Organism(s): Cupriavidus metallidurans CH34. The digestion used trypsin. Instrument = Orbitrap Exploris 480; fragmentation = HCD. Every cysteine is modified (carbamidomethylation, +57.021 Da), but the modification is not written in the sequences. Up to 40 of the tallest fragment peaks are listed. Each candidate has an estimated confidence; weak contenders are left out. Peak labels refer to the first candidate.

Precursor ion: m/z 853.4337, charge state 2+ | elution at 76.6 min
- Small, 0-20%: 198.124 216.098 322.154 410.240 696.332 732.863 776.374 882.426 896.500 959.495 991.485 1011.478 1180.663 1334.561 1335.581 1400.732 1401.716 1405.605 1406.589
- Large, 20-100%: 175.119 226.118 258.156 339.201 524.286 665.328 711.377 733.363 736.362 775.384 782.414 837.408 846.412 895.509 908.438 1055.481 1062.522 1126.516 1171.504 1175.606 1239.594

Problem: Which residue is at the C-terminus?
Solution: Arginine, written R.

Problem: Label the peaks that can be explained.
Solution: 175.119 is y1, 665.328 is y5, 736.362 is y6, 837.408 is y7, 908.438 is y8, 1055.481 is y9, 1126.516 is y10, 1239.594 is y11, 732.863 is y13++, 339.201 is b4, 258.156 is y2-H2O, 991.485 is y9-CH4SO, 1062.522 is y10-CH4SO, 1175.606 is y11-CH4SO, 410.240 is PQIA internal, 733.363 is y13++ isotope

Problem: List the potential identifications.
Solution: AGIPQIAM[Oxidation]ATAPEYTR
Est. probability: 99%